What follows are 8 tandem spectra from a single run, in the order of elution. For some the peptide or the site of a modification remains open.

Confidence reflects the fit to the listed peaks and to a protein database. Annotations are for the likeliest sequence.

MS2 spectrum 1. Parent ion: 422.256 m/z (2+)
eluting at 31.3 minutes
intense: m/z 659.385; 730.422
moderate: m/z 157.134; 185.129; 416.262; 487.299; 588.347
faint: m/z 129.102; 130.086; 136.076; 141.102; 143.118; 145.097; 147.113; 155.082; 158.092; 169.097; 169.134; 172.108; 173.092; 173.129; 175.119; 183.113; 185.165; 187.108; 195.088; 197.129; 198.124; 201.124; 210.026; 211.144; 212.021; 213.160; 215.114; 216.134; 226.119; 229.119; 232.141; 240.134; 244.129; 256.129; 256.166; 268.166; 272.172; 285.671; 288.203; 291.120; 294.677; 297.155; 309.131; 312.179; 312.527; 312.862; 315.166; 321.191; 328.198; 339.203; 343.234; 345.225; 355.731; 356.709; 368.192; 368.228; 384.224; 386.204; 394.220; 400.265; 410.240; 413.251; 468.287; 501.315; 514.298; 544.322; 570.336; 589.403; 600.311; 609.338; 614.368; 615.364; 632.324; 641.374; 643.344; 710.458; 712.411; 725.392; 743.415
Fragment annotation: 175.12 y1 | 232.14 y2 | 345.23 y3 | 416.26 y4 | 487.30 y5 | 588.35 y6 | 294.68 y6²⁺ | 659.39 y7 | 730.42 y8 | 185.13 b2 | 256.17 b3 | 158.09 y1-NH3 | 215.11 y2-NH3 | 328.20 y3-NH3 | 570.34 y6-H2O | 285.67 y6-H2O²⁺ | 641.37 y7-H2O | 321.19 y7-H2O²⁺ | 712.41 y8-H2O | 356.71 y8-H2O²⁺ | 339.20 b4-H2O | 410.24 b5-H2O | 157.13 a2 | 413.25 parent-H2O²⁺ | 145.10 AT-CO internal | 155.08 AT-H2O internal | 173.09 AT internal | 226.12 AAT-H2O internal | 244.13 AAT internal | 315.17 AATA internal
Candidate peptides:
1) IAATAALGR 99%
Modifications: none
Intensity explained: 72%
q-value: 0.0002
Protein: PBS lyase HEAT-like repeat domain protein (cbdbA492, A0A916KLZ0)

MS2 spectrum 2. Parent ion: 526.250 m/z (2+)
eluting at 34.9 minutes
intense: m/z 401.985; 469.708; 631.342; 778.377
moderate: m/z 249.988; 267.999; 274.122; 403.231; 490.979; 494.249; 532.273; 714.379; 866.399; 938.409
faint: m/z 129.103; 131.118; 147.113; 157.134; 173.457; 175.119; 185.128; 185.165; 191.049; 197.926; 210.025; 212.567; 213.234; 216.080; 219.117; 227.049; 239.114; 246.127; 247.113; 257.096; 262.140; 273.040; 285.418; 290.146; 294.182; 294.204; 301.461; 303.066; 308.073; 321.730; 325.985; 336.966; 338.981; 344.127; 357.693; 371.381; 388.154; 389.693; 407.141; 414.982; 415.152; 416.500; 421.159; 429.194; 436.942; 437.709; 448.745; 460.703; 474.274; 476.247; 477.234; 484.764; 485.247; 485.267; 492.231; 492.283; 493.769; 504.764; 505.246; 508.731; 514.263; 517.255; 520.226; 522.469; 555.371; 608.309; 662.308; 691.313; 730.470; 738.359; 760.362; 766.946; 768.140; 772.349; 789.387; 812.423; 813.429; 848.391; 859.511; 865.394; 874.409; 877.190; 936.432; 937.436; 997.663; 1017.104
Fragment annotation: 175.12 y1 | 290.15 y2 | 403.23 y3 | 532.27 y4 | 631.34 y5 | 778.38 y6 | 389.69 y6²⁺ | 938.41 y7 | 469.71 y7²⁺ | 274.12 b2 | 421.16 b3 | 520.23 b4 | 514.26 y4-H2O | 714.38 y6-CH4SO | 760.36 y6-H2O | 357.69 y6-CH4SO²⁺ | 874.41 y7-CH4SO | 437.71 y7-CH4SO²⁺ | 460.70 y7-H2O²⁺ | 246.13 a2 | 492.23 a4 | 494.25 parent-CH4SO²⁺ | 219.12 M(ox)V-CO internal | 247.11 M(ox)V internal | 308.07 C(cam)M(ox) internal | 407.14 C(cam)M(ox)V internal
Candidate peptides:
1) LC(cam)M(ox)VEIDR 99%
Modifications: carbamidomethylation on C2 and oxidation on M3
Intensity explained: 53%
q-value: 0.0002
Protein: Periplasmic [Fe] hydrogenase large subunit (C1G86_0658, A0A142V9E4)

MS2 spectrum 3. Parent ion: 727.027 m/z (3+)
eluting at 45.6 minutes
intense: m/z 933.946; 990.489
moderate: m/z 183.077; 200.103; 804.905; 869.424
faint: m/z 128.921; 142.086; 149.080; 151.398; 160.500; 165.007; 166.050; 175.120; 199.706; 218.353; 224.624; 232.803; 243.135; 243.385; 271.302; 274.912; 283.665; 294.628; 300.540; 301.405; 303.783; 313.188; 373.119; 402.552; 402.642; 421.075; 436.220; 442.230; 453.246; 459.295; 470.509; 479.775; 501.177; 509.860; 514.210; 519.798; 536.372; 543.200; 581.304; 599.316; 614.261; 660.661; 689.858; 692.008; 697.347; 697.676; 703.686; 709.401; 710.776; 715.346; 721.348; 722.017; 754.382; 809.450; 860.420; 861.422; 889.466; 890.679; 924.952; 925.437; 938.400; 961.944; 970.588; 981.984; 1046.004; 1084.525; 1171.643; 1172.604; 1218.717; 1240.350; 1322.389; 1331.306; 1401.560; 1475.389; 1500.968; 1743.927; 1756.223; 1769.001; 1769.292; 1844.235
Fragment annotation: 175.12 y1 | 479.78 y7²⁺ | 689.86 y11²⁺ | 754.38 y12²⁺ | 804.91 y13²⁺ | 869.42 y14²⁺ | 933.95 y15²⁺ | 990.49 y16²⁺ | 660.66 y16³⁺ | 200.10 b2 | 313.19 b3 | 442.23 b4 | 860.42 y14-H2O²⁺ | 925.44 y15-NH3²⁺ | 981.98 y16-NH3²⁺ | 1046.00 y17-NH3²⁺ | 183.08 b2-NH3 | 721.35 parent-NH3³⁺ | 243.14 IE internal
Candidate peptides:
1) AQIEETESAFDREKLQER 90%
Modifications: none
Intensity explained: 60%
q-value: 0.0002
Protein: Chaperonin GroEL (groEL, Q3ZYW8)

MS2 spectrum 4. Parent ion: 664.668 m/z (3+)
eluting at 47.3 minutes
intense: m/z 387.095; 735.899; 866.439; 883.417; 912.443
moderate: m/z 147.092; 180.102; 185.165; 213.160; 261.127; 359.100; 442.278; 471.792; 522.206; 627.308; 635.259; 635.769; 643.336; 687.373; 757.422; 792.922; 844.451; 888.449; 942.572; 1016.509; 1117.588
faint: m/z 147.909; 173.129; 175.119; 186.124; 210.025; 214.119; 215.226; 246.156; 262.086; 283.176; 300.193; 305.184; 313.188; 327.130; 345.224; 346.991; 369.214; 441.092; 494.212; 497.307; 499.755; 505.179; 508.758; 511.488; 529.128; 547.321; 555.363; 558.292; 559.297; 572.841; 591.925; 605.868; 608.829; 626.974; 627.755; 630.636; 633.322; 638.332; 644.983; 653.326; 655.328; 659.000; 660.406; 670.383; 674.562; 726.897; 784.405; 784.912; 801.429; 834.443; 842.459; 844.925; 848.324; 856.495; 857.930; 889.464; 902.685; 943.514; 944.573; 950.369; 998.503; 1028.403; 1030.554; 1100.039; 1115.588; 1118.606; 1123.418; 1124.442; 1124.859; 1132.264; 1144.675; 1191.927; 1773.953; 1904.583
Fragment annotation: 175.12 y1 | 246.16 y2 | 547.32 y5 | 660.41 y6 | 942.57 y9 | 471.79 y9²⁺ | 1144.68 y11 | 572.84 y11²⁺ | 687.37 y14²⁺ | 735.90 y15²⁺ | 792.92 y16²⁺ | 866.44 y17²⁺ | 626.97 y18³⁺ | 261.13 b2 | 522.21 b4 | 848.32 b8 | 726.90 y15-H2O²⁺ | 784.41 y16-NH3²⁺ | 834.44 y17-CH4SO²⁺ | 857.93 y17-NH3²⁺ | 505.18 b4-NH3 | 494.21 a4 | 643.34 parent-CH4SO³⁺ | 659.00 parent-NH3³⁺ | 283.18 PGK internal | 327.13 PGGD internal | 497.31 PGKLT internal | 627.31 y18³⁺ M+1 | 784.91 y16-NH3²⁺ M+1
Candidate peptides:
1) LM(ox)M(ox)NPGGDTTPGKLTISAR 99%
Modifications: oxidation on M2 and oxidation on M3
Intensity explained: 36%
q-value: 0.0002
Protein: Beta sliding clamp (dnaN, A0A916KMT6)

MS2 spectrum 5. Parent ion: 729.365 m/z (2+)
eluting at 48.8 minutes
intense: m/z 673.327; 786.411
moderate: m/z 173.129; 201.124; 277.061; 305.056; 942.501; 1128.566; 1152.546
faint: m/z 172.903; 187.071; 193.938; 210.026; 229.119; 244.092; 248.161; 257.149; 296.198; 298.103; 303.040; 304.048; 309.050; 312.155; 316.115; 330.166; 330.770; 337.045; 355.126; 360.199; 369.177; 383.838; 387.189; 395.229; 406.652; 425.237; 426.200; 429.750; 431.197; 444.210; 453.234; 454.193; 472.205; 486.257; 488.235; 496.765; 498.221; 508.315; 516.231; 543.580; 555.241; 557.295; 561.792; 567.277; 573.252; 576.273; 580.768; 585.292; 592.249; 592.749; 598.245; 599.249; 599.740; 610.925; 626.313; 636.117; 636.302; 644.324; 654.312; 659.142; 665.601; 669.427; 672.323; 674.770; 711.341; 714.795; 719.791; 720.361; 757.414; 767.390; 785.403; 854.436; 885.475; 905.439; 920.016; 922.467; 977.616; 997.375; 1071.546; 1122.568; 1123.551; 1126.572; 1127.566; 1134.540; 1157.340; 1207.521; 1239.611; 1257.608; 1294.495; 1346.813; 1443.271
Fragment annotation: 360.20 y3 | 576.27 y5 | 673.33 y6 | 786.41 y7 | 885.48 y8 | 942.50 y9 | 1071.55 y10 | 1128.57 y11 | 1257.61 y12 | 201.12 b2 | 330.17 b3 | 387.19 b4 | 516.23 b5 | 573.25 b6 | 672.32 b7 | 785.40 b8 | 312.16 b3-H2O | 369.18 b4-H2O | 498.22 b5-H2O | 555.24 b6-H2O | 654.31 b7-H2O | 767.39 b8-H2O | 173.13 a2 | 488.24 a5 | 644.32 a7 | 757.41 a8 | 720.36 parent-H2O²⁺ | 187.07 EG internal | 244.09 GEG internal | 298.10 EGE-H2O internal | 316.12 EGE internal
Candidate peptides:
1) SLEGEGVLPTDNAR 99%
Modifications: none
Intensity explained: 65%
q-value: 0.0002
Protein: Deoxyuridine 5'-triphosphatenucleotidohydrolase (dut, A0A916KLV8)

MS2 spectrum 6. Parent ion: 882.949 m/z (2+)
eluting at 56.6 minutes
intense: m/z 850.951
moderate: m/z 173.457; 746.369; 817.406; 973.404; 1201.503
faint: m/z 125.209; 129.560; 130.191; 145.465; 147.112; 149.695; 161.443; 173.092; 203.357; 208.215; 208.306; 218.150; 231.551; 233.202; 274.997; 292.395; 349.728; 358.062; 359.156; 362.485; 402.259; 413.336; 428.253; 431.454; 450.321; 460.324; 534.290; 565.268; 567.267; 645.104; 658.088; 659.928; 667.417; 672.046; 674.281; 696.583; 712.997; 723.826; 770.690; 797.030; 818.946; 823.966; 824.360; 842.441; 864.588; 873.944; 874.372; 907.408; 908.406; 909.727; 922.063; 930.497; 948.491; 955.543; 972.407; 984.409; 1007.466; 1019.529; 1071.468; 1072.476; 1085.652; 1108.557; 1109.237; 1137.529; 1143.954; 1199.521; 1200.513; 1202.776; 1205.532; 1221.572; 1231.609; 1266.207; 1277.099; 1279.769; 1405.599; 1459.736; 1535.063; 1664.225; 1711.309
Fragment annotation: 147.11 y1 | 218.15 y2 | 534.29 y5 | 746.37 y7 | 817.41 y8 | 930.50 y9 | 428.25 b4 | 948.49 b8 | 1019.53 b9 | 1231.61 b11 | 850.95 parent-CH4SO²⁺ | 873.94 parent-H2O²⁺
Candidate peptides:
1) KADIIM(ox)M(ox)LAPDTSQAK 45%
2) KADLIM(ox)M(ox)LAPDTSQAK 45%
I/L variants: identical fragment masses.

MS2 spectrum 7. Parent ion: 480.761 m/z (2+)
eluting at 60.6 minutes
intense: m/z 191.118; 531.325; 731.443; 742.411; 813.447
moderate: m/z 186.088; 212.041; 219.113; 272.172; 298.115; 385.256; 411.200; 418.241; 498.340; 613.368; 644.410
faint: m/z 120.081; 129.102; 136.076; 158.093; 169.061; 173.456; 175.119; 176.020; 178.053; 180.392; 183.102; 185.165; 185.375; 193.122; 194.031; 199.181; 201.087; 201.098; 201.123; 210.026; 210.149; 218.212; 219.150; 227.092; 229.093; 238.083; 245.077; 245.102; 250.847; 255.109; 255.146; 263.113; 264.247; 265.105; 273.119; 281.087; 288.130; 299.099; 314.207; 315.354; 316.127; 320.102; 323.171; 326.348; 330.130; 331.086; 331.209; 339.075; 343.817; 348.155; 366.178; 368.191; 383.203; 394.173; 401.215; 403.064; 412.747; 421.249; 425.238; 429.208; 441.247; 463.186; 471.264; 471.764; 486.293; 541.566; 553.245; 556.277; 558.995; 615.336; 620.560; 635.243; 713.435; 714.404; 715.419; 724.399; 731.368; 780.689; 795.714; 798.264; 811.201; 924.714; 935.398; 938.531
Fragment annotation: 175.12 y1 | 272.17 y2 | 385.26 y3 | 498.34 y4 | 613.37 y5 | 742.41 y6 | 813.45 y7 | 219.11 b2 | 348.16 b3 | 463.19 b4 | 158.09 y1-NH3 | 255.15 y2-NH3 | 724.40 y6-H2O | 191.12 a2 | 201.09 AE internal | 245.08 ED internal | 120.08 imm(F)
Candidate peptides:
1) FAEDLLPR 99%
Modifications: none
Intensity explained: 45%
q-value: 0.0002
Protein: Transcription termination/antitermination protein NusA (nusA, A0A916KMJ6)

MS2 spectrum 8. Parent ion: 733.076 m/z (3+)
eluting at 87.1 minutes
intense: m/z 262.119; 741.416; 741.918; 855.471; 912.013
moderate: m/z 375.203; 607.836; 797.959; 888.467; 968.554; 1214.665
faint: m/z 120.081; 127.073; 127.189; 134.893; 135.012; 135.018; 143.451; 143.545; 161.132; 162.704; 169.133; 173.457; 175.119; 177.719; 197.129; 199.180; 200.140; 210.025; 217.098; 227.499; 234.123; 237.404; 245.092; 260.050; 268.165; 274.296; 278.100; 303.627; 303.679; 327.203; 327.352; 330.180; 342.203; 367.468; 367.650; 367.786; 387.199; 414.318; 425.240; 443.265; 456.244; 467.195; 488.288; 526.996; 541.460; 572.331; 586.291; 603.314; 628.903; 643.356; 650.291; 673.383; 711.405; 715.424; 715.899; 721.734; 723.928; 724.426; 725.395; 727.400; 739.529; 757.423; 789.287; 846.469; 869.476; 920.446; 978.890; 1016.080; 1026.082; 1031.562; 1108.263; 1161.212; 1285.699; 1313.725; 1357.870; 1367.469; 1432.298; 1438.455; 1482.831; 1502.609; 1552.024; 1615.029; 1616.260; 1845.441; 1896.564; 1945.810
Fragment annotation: 175.12 y1 | 888.47 y8 | 1214.67 y11 | 607.84 y11²⁺ | 1285.70 y12 | 643.36 y12²⁺ | 741.42 y14²⁺ | 797.96 y15²⁺ | 855.47 y16²⁺ | 912.01 y17²⁺ | 968.55 y18²⁺ | 262.12 b2 | 375.20 b3 | 488.29 b4 | 603.31 b5 | 846.47 y16-H2O²⁺ | 245.09 b2-NH3 | 586.29 b5-NH3 | 234.12 a2 | 727.40 parent-NH3³⁺ | 169.13 PV-CO internal | 197.13 PV internal | 268.17 PVA internal | 327.20 PTK internal | 342.20 LID internal | 425.24 DLPV internal | 456.24 NLID internal | 120.08 imm(F) | 741.92 y14²⁺ M+1
Candidate peptides:
1) FNLIDLPVAPTKPVNFGAQR 90%
Modifications: none
Intensity explained: 68%
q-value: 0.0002

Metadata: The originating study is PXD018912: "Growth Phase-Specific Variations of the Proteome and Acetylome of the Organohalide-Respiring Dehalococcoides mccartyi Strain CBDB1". The specimen is from Dehalococcoides mccartyi CBDB1. Urea lysis with freeze/thaw and sonication, DTT/IAA, trypsin digestion, C18 desalting; acetyl-lysine peptides enriched with PTMScan antibody beads; nanoLC C18 100 min gradient, Orbitrap Fusion or Q Exactive HF, HCD data-dependent acquisition. The sample: strain: CBDB1; material: cells; medium: carbonate-buffered synthetic medium with acetate, hydrogen and 1,2,3-trichlorobenzene. The sample was digested using trypsin.